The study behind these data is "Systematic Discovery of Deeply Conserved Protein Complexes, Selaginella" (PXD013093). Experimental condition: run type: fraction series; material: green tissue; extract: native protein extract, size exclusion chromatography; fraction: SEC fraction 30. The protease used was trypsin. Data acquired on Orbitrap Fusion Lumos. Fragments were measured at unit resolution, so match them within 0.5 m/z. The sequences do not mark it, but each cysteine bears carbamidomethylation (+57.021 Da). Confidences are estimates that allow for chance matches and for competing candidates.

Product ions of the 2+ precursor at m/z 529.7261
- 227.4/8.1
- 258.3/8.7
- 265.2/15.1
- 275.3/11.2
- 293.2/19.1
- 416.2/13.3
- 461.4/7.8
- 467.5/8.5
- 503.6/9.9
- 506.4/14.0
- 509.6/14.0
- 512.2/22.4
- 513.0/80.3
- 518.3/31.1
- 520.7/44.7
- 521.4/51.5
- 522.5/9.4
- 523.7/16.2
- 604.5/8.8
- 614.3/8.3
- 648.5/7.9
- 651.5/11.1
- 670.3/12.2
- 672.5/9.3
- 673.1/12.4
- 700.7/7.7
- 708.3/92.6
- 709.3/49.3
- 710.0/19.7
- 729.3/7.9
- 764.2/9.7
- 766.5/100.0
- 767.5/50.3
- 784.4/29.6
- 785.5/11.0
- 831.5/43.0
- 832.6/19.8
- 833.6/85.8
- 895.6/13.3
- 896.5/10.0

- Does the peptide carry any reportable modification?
  No, none.

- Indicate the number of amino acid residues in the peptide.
  Its length is 8 residues.

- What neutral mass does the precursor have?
  1057.438 Da. Working: subtract the proton mass 1.00728 from the m/z, then multiply by 2.

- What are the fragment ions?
  275.3 [y2 +QK] | 651.5 [y5 +NFD] | 766.5 [y6 +D] | 895.6 [y7 +E] | 293.2 [b2 +YE] | 784.4 [b6] | 258.3 [y2-17] | 265.2 [a2] | 520.7 [parent-18^2+] | 767.5 [y6 iso1] | 785.5 [b6 iso1]

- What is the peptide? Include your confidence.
  YEDNFDQK
Conf.: 99%

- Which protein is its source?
  23 kDa subunit of oxygen evolving system of photosystem II (SELMODRAFT_136349, D8TBL6), residues 82 to 89 (other genes whose proteins hold it: 1).